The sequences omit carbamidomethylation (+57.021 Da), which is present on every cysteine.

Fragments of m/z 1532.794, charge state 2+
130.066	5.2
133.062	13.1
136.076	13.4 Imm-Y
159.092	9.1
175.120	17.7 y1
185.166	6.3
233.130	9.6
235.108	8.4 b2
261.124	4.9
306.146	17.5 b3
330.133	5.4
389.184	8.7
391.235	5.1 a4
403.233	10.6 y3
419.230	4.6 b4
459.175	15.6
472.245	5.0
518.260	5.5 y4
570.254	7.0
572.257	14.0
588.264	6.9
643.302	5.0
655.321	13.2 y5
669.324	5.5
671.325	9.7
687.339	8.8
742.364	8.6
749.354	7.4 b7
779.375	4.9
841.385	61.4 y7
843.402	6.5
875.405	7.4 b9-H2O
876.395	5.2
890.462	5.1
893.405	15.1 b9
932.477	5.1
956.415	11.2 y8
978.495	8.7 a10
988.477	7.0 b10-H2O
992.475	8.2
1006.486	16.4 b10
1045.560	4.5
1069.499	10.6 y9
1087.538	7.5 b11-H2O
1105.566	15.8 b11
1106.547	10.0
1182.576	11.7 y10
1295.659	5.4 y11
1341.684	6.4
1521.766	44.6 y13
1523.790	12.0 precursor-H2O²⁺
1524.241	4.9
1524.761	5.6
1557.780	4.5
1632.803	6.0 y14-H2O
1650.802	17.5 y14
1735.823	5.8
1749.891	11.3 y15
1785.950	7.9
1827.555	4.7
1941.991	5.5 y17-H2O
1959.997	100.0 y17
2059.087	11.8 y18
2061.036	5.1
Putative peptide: YAAISQDSGLVPIVEPEILLDGEHDIDR [high, 90%]
Mods: none
Formula: C135H214N34O47
Share of listed intensity explained: 67%
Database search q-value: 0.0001
Order taken from the database: Y1-A2, S5-D7, S8-G9, P12-I13, P16-E17, G22-E23, I26-D27

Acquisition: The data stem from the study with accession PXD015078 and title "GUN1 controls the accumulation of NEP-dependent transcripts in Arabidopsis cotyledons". Sample source (organism): Arabidopsis thaliana. Conditions of this sample: strain: Col-0; genotype: wild type; material: seedlings (cotyledons); treatment: lincomycin; time: 6 days after sowing; extract: soluble protein fraction. The protease here was trypsin. Spectrometer: Q Exactive.